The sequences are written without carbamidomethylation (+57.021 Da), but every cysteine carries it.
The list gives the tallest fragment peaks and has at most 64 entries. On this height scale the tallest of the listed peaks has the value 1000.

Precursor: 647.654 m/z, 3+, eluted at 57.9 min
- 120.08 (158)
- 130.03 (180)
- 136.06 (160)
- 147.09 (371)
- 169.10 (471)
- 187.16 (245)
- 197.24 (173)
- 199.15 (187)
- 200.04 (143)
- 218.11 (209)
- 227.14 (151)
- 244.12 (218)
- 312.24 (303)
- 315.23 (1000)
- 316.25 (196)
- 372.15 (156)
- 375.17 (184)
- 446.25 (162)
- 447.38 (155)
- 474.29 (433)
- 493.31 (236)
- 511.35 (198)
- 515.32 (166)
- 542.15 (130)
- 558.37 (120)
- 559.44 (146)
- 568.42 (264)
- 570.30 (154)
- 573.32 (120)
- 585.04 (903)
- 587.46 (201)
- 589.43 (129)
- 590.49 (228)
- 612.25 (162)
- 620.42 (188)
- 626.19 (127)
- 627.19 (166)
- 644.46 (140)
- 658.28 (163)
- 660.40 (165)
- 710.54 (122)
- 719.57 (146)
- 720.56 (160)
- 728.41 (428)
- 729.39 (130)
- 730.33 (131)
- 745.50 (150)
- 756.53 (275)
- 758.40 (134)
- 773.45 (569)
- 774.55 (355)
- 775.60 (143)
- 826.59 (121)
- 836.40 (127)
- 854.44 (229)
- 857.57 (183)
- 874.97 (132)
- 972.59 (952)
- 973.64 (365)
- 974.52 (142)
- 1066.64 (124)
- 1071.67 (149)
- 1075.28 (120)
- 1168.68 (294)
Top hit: IM[Oxidation]NVIGEPVDECGPVPAK (almost certain, 99%)
Monoisotopic mass: 1939.9383 Da
Matched intensity: 51%
Bond coverage: 14 of 17
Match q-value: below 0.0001
Protein's organism: Toxoplasma gondii
Precursor neutral mass: 1939.940 Da
Ions assigned: y1 at 147.09; y2 at 218.11; y3 at 315.23; b3 at 375.17; a4 at 446.25; b4 at 474.29; y5 at 511.35; y6 at 568.42; b5-NH3 at 570.30; y11++ at 585.04; b5 at 587.46; b6 at 644.46; y7 at 728.41; y7 isotope at 729.39; b7 at 773.45; b7 isotope at 774.55; y8 at 857.57; y9 at 972.59; y9 isotope at 973.64; y10 at 1071.67; y11 at 1168.68

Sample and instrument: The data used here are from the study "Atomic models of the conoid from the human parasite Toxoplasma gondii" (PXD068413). Biological source: Toxoplasma gondii. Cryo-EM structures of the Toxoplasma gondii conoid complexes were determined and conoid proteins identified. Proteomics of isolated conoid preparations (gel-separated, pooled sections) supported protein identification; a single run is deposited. Peptides were generated by digestion with trypsin. Mass spectrometer: Orbitrap Eclipse. Fragment m/z values are accurate only to about 0.5.